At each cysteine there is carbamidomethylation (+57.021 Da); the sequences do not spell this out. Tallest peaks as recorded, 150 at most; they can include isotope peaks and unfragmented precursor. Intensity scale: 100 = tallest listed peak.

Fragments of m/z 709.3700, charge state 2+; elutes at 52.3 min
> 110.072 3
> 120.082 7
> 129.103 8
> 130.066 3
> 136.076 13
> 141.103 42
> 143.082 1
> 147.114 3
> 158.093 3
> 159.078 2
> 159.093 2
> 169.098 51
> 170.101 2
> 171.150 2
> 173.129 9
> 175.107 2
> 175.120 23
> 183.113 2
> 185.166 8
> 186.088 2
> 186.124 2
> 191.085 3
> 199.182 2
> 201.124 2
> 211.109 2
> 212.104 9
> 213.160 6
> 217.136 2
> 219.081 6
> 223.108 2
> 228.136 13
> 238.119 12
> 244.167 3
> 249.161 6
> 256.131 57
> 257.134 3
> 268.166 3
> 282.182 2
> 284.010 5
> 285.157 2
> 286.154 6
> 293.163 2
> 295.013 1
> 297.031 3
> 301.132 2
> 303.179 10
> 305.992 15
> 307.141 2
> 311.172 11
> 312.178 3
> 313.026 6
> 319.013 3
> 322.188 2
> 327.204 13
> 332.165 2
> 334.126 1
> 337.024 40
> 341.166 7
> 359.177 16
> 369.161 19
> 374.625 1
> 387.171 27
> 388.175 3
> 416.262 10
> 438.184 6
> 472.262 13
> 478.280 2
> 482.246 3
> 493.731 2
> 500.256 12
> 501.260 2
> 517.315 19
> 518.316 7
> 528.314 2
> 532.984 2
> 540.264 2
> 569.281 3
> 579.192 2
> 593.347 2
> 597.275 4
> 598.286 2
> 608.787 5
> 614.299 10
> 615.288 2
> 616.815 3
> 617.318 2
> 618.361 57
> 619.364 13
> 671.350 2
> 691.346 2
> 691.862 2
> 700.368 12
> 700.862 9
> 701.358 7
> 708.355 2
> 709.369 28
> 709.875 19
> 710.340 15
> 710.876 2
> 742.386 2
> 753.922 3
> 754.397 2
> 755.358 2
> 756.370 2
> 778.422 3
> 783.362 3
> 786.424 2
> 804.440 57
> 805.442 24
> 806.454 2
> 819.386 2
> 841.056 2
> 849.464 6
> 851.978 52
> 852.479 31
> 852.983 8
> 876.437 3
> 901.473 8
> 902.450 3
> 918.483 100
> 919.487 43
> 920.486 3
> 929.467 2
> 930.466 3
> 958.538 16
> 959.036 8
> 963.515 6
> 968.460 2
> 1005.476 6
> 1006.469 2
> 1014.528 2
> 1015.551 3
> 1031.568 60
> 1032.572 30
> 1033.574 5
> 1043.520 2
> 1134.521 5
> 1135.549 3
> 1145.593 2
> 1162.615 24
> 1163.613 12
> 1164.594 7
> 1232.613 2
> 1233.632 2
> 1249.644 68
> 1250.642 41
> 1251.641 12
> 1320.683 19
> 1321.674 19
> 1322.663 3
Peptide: PASMLNWTTLQR
How sure: 99%
Modifications: none
Matched intensity: 66%
Backbone bonds with an ion: 11 of 11
Protein: Glycerophosphodiester phosphodiesterase domain-containing protein 5 (GDPD5, Q8WTR4)
Protein positions: 296-307
Protein's organism: Homo sapiens
Neutral mass: 1416.725 Da
Fragment assignments: y1 (175.120); y2 (303.179); y3 (416.262); y4 (517.315); y5 (618.361); y6 (804.440); y7 (918.483); y8 (1031.568); y9 (1162.615); y10 (1249.644); y11 (1320.683); b2 (169.098); b3 (256.131); b4 (387.171); b5 (500.256); b6 (614.299); y1-NH3 (158.093); y2-NH3 (286.154); y6-H2O (786.424); y9-NH3 (1145.593); y10-NH3 (1232.613); y10-NH3++ (616.815); b3-H2O (238.119); b4-H2O (369.161); b5-H2O (482.246); b6-NH3 (597.275); a2 (141.103); a3 (228.136); a4 (359.177); a5 (472.262); precursor-H2O++ (700.368); precursor++ (709.369); AS internal (159.078); SM-CO internal (191.085); SM internal (219.081); NW internal (301.132); SML internal (332.165); immonium W (159.093); b2 13C (170.101); b3 13C (257.134); b4 13C (388.175); b5 13C (501.260); y4 13C (518.316); y10-NH3++ 13C (617.318); y5 13C (619.364); precursor++ 13C (709.875); y6 13C (805.442); y7 13C (919.487); y7 13C2 (920.486); y8 13C (1032.572); y8 13C2 (1033.574); y9 13C (1163.613); y10 13C (1250.642); y10 13C2 (1251.641)

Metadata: The sample is from Homo sapiens. The proteins underwent trypsin digestion. Fragmentation method: HCD.